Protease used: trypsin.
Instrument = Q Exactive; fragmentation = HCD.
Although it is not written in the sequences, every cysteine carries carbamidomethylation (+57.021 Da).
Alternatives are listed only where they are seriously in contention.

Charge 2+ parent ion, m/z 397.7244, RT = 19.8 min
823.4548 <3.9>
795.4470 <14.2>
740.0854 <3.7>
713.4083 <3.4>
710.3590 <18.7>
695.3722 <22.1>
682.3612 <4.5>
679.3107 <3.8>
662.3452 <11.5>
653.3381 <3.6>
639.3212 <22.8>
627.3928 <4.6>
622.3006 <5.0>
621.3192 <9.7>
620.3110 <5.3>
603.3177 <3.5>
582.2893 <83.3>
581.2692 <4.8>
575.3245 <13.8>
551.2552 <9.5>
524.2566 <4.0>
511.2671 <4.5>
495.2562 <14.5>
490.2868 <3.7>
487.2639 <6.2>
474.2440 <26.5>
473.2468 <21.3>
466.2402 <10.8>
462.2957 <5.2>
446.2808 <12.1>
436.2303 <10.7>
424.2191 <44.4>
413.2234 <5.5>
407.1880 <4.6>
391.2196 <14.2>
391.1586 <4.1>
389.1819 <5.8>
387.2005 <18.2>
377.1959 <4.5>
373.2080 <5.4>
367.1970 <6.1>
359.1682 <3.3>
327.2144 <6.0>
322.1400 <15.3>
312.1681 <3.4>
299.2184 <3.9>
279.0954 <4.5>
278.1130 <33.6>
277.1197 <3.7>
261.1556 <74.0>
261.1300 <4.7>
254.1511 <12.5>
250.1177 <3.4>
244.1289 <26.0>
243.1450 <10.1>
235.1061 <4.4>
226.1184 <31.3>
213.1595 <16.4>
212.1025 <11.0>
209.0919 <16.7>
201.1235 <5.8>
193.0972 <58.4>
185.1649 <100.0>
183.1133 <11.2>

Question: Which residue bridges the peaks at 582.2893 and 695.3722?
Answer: Gap 113.0829: leucine or isoleucine (L/I), residue mass 113.0841.

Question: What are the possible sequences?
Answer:
1) VLSAYNK (prob. 99%)

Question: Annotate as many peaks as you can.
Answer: 261.1556 -> y2 +NK | 424.2191 -> y3 +Y | 495.2562 -> y4 +A | 582.2893 -> y5 +S | 695.3722 -> y6 +L | 213.1595 -> b2 +VL | 243.1450 -> y2-H2O | 244.1289 -> y2-NH3 | 407.1880 -> y3-NH3 | 185.1649 -> a2 | 183.1133 -> internal LS-H2O | 201.1235 -> internal LS | 235.1061 -> internal AY | 250.1177 -> internal YN-CO | 278.1130 -> internal YN | 322.1400 -> internal SAY